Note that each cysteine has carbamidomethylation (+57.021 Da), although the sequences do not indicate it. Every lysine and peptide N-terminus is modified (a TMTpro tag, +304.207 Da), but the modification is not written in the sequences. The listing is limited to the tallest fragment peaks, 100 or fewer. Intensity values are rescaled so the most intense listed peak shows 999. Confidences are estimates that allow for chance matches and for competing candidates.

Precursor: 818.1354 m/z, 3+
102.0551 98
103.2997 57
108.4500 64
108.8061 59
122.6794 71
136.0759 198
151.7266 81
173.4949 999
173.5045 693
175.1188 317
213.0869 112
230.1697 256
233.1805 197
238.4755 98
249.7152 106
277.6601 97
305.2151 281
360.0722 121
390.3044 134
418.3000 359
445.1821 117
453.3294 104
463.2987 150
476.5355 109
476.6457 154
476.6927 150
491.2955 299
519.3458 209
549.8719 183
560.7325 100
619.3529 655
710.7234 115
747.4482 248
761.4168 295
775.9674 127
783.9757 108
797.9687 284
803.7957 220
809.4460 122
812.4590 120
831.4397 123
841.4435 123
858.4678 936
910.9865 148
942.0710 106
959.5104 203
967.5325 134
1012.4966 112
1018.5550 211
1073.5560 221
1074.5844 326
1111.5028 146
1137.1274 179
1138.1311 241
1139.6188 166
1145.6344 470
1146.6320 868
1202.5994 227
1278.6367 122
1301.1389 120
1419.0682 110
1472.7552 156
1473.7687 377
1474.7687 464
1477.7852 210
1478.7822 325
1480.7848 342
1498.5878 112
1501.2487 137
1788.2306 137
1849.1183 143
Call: LTLADKENTPPTLSSTR
Match probability: 0.99
Next best: n/a
Mods: only the fixed ones
Chemical formula: C94[13C]14H184N24[15N]4O35
Calculated monoisotopic mass: 2451.3830 Da
Intensity explained: 28%
Cleavages seen: 9 of 16
Source protein: Ribonucleoside-diphosphate reductase subunit M2 (Rrm2, P11157)
Order not fixed by the main ion series: A4-K6, P11-T16
Matched peaks: {"175.1188": "y1+", "761.4168": "y7+", "858.4678": "y8+", "959.5104": "y9+", "1073.5560": "y10+", "1202.5994": "y11+", "910.9865": "y14++", "967.5325": "y15++", "418.3000": "b1+", "519.3458": "b2+", "747.4482": "b8++", "797.9687": "b9++", "841.4435": "y8-NH3+", "809.4460": "y12-NH3++", "390.3044": "a1+", "812.4590": "prec-NH3+++", "102.0551": "imm. E", "305.2151": "tag ion"}

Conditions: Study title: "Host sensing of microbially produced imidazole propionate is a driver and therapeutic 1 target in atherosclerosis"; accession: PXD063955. The sample comes from Mus musculus. Enzymatic digestion was performed using trypsin. Tandem mass spectra were obtained on Orbitrap Fusion by means of HCD fragmentation.